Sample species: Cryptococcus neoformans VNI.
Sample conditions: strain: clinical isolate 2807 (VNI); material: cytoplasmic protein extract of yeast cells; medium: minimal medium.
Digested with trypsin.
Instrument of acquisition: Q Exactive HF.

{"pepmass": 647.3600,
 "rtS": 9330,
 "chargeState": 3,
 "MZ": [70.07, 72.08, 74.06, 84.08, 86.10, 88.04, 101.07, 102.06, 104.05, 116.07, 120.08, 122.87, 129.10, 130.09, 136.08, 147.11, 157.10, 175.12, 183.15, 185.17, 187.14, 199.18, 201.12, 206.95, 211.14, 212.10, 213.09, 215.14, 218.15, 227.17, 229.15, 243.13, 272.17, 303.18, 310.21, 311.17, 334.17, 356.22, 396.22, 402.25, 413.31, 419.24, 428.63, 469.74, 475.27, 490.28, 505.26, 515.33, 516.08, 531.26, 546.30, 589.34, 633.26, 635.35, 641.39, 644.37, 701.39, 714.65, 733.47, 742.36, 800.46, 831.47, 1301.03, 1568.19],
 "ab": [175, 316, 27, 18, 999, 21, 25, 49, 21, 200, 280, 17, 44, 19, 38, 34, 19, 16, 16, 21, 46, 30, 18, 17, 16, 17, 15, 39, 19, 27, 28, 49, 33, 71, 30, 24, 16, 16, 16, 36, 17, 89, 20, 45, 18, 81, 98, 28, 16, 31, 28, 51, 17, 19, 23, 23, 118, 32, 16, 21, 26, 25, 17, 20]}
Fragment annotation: y1 +R 175.12; y3 +GA 303.18; y4 +V 402.25; y5 +L 515.33; y6 +E 644.37; y7 +G 701.39; y8 +V 800.46; b5 531.26; b7 +PN 742.36; b2-CH4SO 212.10; b4-CH4SO 396.22; internal VG-CO 129.10; internal VG 157.10; internal LT-CO 187.14; internal LT 215.14; internal EL 243.13; imm. P 70.07; imm. V 72.08; imm. T 74.06; imm. L/I 86.10; imm. Q 101.07; imm. E 102.06; imm. M 104.05
Peptide call: M[Oxidation]QAIAPNLTALVGELVGAR
Probability correct: 99%
Calculated mass: 1939.0561 Da
Mass error: +1.1 ppm
Backbone bonds with an ion: 9 of 18
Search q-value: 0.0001
Taxon: Cryptococcus neoformans
Neutral mass: 1939.058 Da
Order not fixed by the main ion series: M1-A5, P6-N7, L8-L11, G17-A18